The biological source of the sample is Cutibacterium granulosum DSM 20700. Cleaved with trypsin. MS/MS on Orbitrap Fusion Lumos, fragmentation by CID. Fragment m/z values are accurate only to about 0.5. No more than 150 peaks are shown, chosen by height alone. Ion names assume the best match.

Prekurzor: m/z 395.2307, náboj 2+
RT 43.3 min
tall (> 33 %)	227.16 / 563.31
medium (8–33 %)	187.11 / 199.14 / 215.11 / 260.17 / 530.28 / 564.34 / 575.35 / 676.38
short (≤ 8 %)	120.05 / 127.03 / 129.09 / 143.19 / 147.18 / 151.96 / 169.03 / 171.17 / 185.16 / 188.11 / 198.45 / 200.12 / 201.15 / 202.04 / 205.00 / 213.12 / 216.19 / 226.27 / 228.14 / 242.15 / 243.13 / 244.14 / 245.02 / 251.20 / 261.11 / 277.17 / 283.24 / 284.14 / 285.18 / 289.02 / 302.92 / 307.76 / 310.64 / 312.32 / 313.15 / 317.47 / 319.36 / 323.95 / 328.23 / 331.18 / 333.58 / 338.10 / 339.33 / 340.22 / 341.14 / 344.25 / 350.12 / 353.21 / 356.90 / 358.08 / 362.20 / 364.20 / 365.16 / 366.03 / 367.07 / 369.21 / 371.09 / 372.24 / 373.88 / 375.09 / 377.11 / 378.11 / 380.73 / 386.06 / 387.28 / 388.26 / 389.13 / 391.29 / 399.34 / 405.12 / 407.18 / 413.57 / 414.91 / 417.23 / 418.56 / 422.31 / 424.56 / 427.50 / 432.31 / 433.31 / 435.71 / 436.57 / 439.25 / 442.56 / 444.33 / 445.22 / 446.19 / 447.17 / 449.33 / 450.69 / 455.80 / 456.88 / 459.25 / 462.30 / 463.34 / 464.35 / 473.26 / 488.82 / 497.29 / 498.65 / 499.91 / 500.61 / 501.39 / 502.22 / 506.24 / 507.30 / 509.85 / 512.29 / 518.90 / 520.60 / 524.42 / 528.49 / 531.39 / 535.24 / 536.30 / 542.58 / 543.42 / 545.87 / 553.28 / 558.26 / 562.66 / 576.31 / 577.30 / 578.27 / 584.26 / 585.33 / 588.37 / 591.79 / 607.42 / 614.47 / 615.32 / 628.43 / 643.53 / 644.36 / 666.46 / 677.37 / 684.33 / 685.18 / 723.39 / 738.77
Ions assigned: 260.17 (y2 +IK) | 563.31 (y5 +GMD) | 676.38 (y6 +L) | 227.16 (b2 +IL) | 530.28 (b5 +GMD) | 199.14 (a2) | 531.39 (b5 M+1) | 564.34 (y5 M+1) | 677.37 (y6 M+1)
Candidate sequences:
1. ILGMDIK (confidence 95%)
PTMs: none; Mass error: +0.3 ppm; Bond coverage: 3 of 6; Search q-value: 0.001; Protein's organism: Cutibacterium granulosum; Observed mass: 788.447 Da; Order taken from the database: G3-D5, I6-K7